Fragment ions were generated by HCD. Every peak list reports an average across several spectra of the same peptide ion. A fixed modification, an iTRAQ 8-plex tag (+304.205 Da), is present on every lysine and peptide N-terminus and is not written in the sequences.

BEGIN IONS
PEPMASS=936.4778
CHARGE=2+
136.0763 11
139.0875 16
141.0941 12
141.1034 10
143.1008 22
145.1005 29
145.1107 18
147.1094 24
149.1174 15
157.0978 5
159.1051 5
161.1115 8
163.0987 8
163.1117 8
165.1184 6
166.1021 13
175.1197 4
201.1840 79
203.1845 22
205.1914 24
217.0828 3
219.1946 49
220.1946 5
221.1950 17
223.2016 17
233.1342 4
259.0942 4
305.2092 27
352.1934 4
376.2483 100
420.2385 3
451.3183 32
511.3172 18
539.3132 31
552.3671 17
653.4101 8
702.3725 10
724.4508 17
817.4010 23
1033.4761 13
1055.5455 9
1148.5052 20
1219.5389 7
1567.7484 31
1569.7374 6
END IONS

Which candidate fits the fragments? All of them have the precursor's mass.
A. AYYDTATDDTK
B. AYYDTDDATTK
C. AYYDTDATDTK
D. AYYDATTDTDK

B: AYYDTDDATTK. Matched b and y ions per candidate: 7 for A, 13 for B, 9 for C and 6 for D.

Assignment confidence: 0.99
Annotated peaks: imm. Y 136.0763; whole tag 305.2092; b1 376.2483; y5(2+) 420.2385; y1 451.3183; a2 511.3172; b2 539.3132; y2 552.3671; y3 653.4101; b3 702.3725; y4 724.4508; b4 817.4010; b6 1033.4761; y7 1055.5455; b7 1148.5052; b8 1219.5389